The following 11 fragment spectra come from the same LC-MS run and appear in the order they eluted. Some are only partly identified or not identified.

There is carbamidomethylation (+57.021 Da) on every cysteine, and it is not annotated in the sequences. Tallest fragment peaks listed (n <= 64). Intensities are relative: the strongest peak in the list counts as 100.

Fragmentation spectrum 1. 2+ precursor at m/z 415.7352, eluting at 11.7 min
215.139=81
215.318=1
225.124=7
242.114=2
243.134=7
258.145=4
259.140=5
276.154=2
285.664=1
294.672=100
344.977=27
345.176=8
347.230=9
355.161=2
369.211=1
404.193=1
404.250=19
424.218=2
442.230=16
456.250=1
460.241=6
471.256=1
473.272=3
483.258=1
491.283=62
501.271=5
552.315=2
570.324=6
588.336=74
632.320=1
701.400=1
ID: ELPSGK(+72.02)K
Confidence in the match: likely, 70%
Could also be: ELPSGKK(+72.02) - unlikely, 5%
The peaks do not settle the modification site.
Interpreted peaks, taking the likeliest candidate:
mz,ion
347.230,y2
404.250,y3
491.283,y4
588.336,y5
294.672,y5^2
243.134,b2
473.272,y4-18
570.324,y5-18
285.664,y5-18^2
225.124,b2-18
215.139,a2
242.114,internal PSG
258.145,internal GK(+72.02)
345.176,internal SGK(+72.02)
442.230,internal PSGK(+72.02)

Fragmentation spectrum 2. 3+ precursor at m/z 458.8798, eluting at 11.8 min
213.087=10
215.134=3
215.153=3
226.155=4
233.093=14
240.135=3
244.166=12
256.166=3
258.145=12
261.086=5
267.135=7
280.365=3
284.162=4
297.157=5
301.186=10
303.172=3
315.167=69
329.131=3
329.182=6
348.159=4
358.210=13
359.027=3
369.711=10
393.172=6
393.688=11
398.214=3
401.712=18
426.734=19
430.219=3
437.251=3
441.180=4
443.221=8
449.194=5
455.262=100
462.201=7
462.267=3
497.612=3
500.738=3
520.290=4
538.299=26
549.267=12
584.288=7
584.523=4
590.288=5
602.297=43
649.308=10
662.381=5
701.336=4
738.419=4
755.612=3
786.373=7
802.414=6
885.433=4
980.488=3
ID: YNPDVHK(+72.02)NCR
Confidence in the match: possible, 40%
Interpreted peaks:
mz,ion
449.194,y3
649.308,y4
786.373,y5
393.688,y5^2
885.433,y6
443.221,y6^2
500.738,y7^2
549.267,y8^2
261.086,b2-17

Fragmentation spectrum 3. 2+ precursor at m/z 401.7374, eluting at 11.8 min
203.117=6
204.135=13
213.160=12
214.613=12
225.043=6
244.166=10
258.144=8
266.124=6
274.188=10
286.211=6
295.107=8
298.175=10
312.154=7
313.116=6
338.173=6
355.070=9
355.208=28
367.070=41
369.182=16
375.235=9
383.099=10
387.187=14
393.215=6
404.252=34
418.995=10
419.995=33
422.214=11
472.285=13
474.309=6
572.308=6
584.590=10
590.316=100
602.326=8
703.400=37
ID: VLGEK(+72.02)GK
Confidence in the match: probable, 90%
Interpreted peaks:
mz,ion
204.135,y2
404.252,y3
590.316,y5
703.400,y6
213.160,b2
258.144,y4-18^2
572.308,y5-18
387.187,internal GEK(+72.02)

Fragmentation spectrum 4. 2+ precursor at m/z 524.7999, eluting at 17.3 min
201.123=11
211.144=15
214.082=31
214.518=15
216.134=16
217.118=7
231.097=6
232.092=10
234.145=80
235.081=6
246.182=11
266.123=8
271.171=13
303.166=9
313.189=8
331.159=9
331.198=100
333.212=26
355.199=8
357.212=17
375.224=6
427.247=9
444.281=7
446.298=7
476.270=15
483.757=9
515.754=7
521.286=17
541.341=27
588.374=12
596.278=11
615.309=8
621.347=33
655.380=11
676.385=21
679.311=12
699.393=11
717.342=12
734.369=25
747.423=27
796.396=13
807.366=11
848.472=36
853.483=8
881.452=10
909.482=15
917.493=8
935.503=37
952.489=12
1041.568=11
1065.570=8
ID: ISTAK(+72.02)TEVK
Confidence in the match: probable, 90%
Interpreted peaks:
mz,ion
246.182,y2
375.224,y3
476.270,y4
676.385,y5
747.423,y6
848.472,y7
935.503,y8
201.123,b2
357.212,y3-18
917.493,y8-18
355.199,b4-18

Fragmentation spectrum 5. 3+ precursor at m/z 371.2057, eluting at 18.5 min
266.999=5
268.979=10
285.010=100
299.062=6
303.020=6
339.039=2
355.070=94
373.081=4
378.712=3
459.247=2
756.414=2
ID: none found

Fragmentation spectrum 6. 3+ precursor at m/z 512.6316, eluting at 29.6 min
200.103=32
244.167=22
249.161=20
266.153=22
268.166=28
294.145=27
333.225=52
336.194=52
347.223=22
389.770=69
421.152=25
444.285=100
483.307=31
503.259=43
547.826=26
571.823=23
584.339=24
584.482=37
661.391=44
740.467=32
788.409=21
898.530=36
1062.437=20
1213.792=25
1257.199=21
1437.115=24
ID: AQLEPVASPAKK(+72.02)PK
Confidence in the match: unlikely, 35%
Could also be: AQLEPVASPAK(+72.02)KPK - unlikely, 5%
The peaks do not settle the modification site.
Interpreted peaks, taking the likeliest candidate:
mz,ion
244.167,y2
444.285,y3
740.467,y6
898.530,y8
547.826,y10^2
200.103,b2
268.166,internal PVA

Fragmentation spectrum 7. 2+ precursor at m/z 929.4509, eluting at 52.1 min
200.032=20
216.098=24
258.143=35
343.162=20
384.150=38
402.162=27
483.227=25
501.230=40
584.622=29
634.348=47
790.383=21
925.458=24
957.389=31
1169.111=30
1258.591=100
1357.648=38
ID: VDQSAVGFEYQGK(+72.02)TEK
Confidence in the match: possible, 40%
Interpreted peaks:
mz,ion
634.348,y5
925.458,y7
1258.591,y10
1357.648,y11
343.162,b3
501.230,b5
258.143,y2-18
483.227,b5-18
216.098,internal QS
402.162,internal DQSA

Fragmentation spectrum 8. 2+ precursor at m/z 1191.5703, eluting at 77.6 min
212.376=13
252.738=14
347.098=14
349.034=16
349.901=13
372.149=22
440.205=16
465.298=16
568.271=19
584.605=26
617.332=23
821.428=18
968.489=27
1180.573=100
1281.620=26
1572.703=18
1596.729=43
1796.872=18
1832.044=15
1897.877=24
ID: IGGDAATTVNNSTPDFGFGGQK(+72.02)R
Confidence in the match: possible, 40%
Interpreted peaks:
mz,ion
617.332,y5
821.428,y7
968.489,y8
1180.573,y10
1281.620,y11
1596.729,y14
1796.872,y16
1897.877,y17
568.271,b7-18

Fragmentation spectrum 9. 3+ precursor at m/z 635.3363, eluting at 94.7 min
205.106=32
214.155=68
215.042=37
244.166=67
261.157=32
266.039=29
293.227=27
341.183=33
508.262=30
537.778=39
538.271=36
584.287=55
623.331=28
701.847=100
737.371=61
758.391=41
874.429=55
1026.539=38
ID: QIFLGGVDK(+72.02)HTQFWR
Confidence in the match: possible, 40%
Interpreted peaks:
mz,ion
508.262,y3
737.371,y5
874.429,y6
537.778,y7^2
701.847,y11^2
758.391,y12^2
214.155,a2
261.157,internal IF

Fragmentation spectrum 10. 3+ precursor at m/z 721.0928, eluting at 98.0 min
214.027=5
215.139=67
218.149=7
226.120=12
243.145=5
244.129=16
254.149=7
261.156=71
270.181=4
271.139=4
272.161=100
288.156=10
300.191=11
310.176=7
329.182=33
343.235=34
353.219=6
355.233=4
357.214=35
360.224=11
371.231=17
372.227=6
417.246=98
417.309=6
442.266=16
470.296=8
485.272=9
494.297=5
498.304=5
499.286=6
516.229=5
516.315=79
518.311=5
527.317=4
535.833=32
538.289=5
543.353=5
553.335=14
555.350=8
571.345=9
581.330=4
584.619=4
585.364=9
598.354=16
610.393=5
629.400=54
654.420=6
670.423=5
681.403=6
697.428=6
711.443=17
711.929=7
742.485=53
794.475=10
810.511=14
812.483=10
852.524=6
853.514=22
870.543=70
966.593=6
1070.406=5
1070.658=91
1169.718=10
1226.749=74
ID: none found

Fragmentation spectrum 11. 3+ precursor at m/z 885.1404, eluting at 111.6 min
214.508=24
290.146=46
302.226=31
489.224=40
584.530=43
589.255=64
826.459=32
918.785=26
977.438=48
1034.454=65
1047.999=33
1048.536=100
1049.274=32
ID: SSLVGLPPSK(+72.02)LSGPILGPGSFPSDDR picked at isotope +1
Confidence in the match: possible, 40%
Interpreted peaks:
mz,ion
290.146,y2
589.255,y5
977.438,y9
489.224,y9^2
1034.454,y10
1048.536,y20^2

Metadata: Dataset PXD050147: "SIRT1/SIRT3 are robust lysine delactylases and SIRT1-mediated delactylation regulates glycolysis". Sample: Homo sapiens. Experimental condition: strain: HepG2; material: cells; health: hepatoblastoma; genotype: SIRT1 knockout; extract: lysine lactylation peptide enrichment (pan anti-Kla). The digestion used trypsin. MS instrument: Q Exactive HF | fragmentation: HCD.